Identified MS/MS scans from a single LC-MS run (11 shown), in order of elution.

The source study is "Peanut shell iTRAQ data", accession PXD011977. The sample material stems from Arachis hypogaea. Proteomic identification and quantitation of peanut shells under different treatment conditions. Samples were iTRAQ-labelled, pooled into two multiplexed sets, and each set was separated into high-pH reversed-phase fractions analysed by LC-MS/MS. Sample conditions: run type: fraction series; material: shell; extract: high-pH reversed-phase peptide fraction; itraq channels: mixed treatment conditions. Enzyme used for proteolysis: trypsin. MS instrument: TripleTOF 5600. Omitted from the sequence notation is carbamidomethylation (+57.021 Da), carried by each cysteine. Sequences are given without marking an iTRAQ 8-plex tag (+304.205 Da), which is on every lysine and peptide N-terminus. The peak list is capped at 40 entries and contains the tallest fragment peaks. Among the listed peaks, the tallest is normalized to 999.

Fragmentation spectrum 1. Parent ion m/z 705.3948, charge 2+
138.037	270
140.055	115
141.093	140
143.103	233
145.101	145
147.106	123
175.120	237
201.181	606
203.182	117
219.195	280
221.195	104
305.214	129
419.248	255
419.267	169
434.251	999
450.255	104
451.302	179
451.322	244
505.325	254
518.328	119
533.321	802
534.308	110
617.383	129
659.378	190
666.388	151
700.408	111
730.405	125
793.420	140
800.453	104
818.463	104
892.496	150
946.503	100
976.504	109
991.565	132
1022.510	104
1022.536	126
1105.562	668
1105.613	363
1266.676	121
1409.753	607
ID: NVVTLEFQR
ID confidence: 90%
Competing matches: nothing close
Cleavages seen: 5 of 8; Stretches of unproven order: T4-E6, F7-Q8
Labelled peaks:
  175.120 y1
  450.255 y3
  793.420 y6
  892.496 y7
  991.565 y8
  419.248 b1
  518.328 b2
  617.383 b3
  305.214 cleaved tag

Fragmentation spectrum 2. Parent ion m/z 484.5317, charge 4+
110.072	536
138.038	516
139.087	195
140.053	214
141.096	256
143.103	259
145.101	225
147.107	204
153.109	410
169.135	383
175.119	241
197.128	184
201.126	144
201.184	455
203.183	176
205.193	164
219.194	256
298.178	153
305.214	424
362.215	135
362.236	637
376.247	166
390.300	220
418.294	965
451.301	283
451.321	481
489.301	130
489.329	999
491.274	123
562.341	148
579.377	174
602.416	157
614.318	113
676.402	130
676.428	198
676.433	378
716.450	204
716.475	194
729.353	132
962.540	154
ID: IAINMDPVTPQK
ID confidence: 99%
Competing matches: nothing close
Cleavages seen: 8 of 11; Stretches of unproven order: M5-D6, P7-T9
Labelled peaks:
  451.321 y1
  579.377 y2
  676.428 y3
  418.294 b1
  489.329 b2
  602.416 b3
  716.450 b4
  962.540 b6
  562.341 y2-17
  390.300 a1
  298.178 int PVT
  305.214 cleaved tag

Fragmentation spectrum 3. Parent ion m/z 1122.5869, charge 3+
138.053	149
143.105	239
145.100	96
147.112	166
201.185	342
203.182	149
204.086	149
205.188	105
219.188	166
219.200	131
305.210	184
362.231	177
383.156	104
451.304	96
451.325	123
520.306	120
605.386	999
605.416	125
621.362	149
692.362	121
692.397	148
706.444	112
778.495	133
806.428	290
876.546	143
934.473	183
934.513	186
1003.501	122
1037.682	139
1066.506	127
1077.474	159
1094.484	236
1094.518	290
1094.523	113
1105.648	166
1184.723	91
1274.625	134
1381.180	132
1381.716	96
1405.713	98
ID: GTGTANQCPTIEGGVESFAFKPGK
ID confidence: 90%
Competing matches: nothing close
Cleavages seen: 11 of 23; Stretches of unproven order: T2-G3, P9-I11, E12-F20, P22-G23
Labelled peaks:
  451.325 y1
  605.386 y3
  1037.682 y4
  362.231 b1
  520.306 b3
  621.362 b4
  692.397 b5
  806.428 b6
  934.473 b7
  1094.523 b8
  1405.713 b11
  1077.474 b8-17
  1274.625 b10-18

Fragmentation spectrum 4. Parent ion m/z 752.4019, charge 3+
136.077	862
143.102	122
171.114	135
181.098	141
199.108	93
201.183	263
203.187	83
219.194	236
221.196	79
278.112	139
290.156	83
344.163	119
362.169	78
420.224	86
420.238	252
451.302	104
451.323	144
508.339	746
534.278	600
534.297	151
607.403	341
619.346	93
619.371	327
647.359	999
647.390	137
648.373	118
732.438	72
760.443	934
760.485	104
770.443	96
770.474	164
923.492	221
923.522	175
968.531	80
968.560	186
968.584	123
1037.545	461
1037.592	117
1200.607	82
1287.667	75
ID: DNLIYNYSPTYVGK
ID confidence: 99%
Competing matches: nothing close
Cleavages seen: 12 of 13; Stretches of unproven order: P9-T10
Labelled peaks:
  451.323 y1
  508.339 y2
  607.403 y3
  770.474 y4
  968.584 y6
  420.238 b1
  534.278 b2
  647.359 b3
  760.443 b4
  923.522 b5
  1037.545 b6
  1200.607 b7
  1287.667 b8
  1037.592 y7-18
  619.371 a3
  171.114 int PT-28
  181.098 int PT-18
  199.108 int PT
  278.112 int YN
  362.169 int PTY
  136.077 imm(Y)

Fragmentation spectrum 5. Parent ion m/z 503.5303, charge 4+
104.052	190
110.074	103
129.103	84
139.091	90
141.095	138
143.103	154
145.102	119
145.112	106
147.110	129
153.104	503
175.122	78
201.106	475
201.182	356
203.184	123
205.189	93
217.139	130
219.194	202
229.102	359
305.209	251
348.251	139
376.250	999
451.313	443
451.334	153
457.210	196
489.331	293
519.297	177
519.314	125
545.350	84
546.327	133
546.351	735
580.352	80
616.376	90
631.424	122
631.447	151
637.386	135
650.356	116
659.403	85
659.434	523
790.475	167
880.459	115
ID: AIGLMPMIDQGEK
ID confidence: 99%
Competing matches: nothing close
Cleavages seen: 9 of 12; Stretches of unproven order: P6-I8, D9-Q10
Labelled peaks:
  451.313 y1
  580.352 y2
  637.386 y3
  880.459 y5
  376.250 b1
  489.331 b2
  546.351 b3
  659.434 b4
  790.475 b5
  348.251 a1
  457.210 int PMID
  104.052 imm(M)
  305.209 cleaved tag

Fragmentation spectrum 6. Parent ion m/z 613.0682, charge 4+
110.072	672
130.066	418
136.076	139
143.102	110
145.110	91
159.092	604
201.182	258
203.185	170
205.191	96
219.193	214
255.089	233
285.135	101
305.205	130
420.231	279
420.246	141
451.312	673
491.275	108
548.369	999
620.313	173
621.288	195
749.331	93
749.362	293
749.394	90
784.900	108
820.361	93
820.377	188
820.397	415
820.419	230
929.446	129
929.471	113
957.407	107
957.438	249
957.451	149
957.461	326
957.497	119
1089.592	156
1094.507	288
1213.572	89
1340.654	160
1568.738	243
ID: DAEEAHHFVLDWFPK
ID confidence: 99%
Competing matches: nothing close
Cleavages seen: 12 of 14; Stretches of unproven order: L10-D11, W12-F13
Labelled peaks:
  451.312 y1
  548.369 y2
  420.246 b1
  491.275 b2
  620.313 b3
  749.362 b4
  820.397 b5
  957.461 b6
  1094.507 b7
  621.288 b8^2
  1340.654 b9
  1568.738 b11
  784.900 b11^2
  285.135 int HF
  110.072 imm(H)
  159.092 imm(W)

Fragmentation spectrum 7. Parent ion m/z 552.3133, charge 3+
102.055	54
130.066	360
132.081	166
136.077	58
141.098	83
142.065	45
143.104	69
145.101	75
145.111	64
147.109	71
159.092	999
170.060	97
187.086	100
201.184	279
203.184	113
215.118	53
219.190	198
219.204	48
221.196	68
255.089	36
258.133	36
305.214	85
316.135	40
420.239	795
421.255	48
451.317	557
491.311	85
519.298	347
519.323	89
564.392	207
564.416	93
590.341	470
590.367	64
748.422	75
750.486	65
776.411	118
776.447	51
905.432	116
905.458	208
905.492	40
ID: DVAWEWLK
ID confidence: 99%
Competing matches: nothing close
Cleavages seen: 7 of 7; Stretches of unproven order: none
Labelled peaks:
  451.317 y1
  564.392 y2
  750.486 y3
  420.239 b1
  519.298 b2
  590.341 b3
  776.411 b4
  905.458 b5
  491.311 a2
  748.422 a4
  102.055 imm(E)
  159.092 imm(W)

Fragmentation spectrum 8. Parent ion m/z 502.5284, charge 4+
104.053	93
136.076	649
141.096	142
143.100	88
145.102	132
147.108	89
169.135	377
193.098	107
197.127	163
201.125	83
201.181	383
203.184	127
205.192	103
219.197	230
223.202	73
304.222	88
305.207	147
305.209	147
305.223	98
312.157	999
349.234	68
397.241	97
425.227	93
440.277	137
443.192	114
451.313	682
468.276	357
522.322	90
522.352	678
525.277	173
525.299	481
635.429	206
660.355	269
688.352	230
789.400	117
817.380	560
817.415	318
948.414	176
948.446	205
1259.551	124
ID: YGYEMPVDILAK
ID confidence: 99%
Competing matches: nothing close
Cleavages seen: 8 of 11; Stretches of unproven order: P6-I9
Labelled peaks:
  451.313 y1
  522.352 y2
  635.429 y3
  468.276 b1
  525.299 b2
  688.352 b3
  817.415 b4
  948.446 b5
  440.277 a1
  660.355 a3
  789.400 a4
  169.135 int PV-28
  197.127 int PV
  312.157 int PVD
  443.192 int MPVD
  104.053 imm(M)
  136.076 imm(Y)
  305.209 cleaved tag

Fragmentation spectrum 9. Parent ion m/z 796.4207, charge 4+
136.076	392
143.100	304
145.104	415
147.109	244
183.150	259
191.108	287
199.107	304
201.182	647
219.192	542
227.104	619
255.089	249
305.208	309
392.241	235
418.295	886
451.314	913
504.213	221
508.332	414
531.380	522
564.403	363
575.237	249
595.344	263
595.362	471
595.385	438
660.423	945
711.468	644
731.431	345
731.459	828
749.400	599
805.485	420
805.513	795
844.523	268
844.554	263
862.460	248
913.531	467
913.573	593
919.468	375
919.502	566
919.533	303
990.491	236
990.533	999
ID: IIEALSVEGSSGQNIASSNTDPLSGK
ID confidence: 90%
Competing matches: nothing close
Cleavages seen: 9 of 25; Stretches of unproven order: S6-D21, P22-L23
Labelled peaks:
  451.314 y1
  508.332 y2
  595.362 y3
  805.513 y5
  418.295 b1
  531.380 b2
  660.423 b3
  731.459 b4
  844.554 b5
  913.573 b6-18

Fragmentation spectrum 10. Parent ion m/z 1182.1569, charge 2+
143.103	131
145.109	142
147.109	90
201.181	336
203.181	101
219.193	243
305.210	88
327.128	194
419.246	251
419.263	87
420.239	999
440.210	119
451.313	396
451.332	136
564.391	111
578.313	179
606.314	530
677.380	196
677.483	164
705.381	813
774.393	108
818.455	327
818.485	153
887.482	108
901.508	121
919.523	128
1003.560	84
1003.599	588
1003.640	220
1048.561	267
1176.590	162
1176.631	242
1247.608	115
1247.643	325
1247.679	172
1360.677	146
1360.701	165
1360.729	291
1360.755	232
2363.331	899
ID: DWVLTEQALPNDLLK
ID confidence: 99%
Competing matches: nothing close
Cleavages seen: 12 of 14; Stretches of unproven order: P10-D12
Labelled peaks:
  451.313 y1
  564.391 y2
  677.483 y3
  1003.599 y6
  420.239 b1
  606.314 b2
  705.381 b3
  818.485 b4
  919.523 b5
  1048.561 b6
  1176.631 b7
  1247.643 b8
  1360.729 b9
  901.508 b5-18
  578.313 a2
  677.380 a3
  2363.331 p
  327.128 int PND
  440.210 int LPND
  305.210 cleaved tag

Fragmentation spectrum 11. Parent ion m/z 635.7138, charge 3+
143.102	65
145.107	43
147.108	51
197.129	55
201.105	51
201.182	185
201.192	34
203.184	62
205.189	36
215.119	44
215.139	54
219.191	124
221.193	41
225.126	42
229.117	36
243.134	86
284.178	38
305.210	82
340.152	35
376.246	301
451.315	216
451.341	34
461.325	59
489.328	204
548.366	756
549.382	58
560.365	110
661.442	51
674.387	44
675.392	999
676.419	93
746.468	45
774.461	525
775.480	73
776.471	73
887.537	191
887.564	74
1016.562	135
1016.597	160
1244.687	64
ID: ALADVLEIDLPK
ID confidence: 99%
Competing matches: nothing close
Cleavages seen: 11 of 11; Stretches of unproven order: none
Labelled peaks:
  451.315 y1
  548.366 y2
  661.442 y3
  776.471 y4
  376.246 b1
  489.328 b2
  560.365 b3
  675.392 b4
  774.461 b5
  887.537 b6
  1016.597 b7
  1244.687 b9
  461.325 a2
  746.468 a5
  229.117 int ID
  305.210 cleaved tag